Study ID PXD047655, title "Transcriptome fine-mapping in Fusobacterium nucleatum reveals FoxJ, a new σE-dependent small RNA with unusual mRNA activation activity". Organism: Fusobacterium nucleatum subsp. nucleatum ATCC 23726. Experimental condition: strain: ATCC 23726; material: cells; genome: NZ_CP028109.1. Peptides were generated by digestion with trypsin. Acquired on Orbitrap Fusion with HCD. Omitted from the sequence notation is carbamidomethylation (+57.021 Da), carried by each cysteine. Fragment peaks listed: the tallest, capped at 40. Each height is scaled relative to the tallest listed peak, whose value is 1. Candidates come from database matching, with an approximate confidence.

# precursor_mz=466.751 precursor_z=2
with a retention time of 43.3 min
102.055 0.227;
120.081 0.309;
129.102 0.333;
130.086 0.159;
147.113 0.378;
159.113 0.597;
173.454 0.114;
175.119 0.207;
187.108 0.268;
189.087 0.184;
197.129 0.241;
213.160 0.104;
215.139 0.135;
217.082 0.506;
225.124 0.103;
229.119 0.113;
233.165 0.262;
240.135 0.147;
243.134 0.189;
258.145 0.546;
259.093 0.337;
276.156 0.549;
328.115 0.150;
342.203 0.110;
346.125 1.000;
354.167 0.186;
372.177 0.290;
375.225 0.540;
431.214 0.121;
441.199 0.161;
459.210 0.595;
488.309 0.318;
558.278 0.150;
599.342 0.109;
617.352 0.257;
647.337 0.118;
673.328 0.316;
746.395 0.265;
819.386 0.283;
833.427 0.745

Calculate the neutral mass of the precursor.
It is 931.487 Da, since (m/z − 1.00728) × 2 gives that value.

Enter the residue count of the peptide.
Residues: 8.

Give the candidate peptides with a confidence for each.
VSEELVEK (almost certain)

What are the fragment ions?
147.11 (y1), 276.16 (y2), 375.23 (y3), 488.31 (y4), 617.35 (y5), 746.40 (y6), 833.43 (y7), 187.11 (b2), 558.28 (b5), 129.10 (y1-H2O), 130.09 (y1-NH3), 258.15 (y2-H2O), 599.34 (y5-H2O), 159.11 (a2), 189.09 (SE-CO internal), 213.16 (LV internal), 215.14 (EL-CO internal), 217.08 (SE internal), 225.12 (EL-H2O internal), 229.12 (VE internal), 243.13 (EL internal), 259.09 (EE internal), 328.12 (SEE-H2O internal), 342.20 (ELV internal), 346.13 (SEE internal), 354.17 (EEL-H2O internal), 372.18 (EEL internal), 459.21 (SEEL internal), 102.06 (E immonium)

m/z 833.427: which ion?
m/z 833.427 = y7; the last 7 residues (SEELVEK), charge 1+.

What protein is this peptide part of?
Putative glycolate oxidase, subunit GlcD (glcD, D5REL4), residues 9 to 16.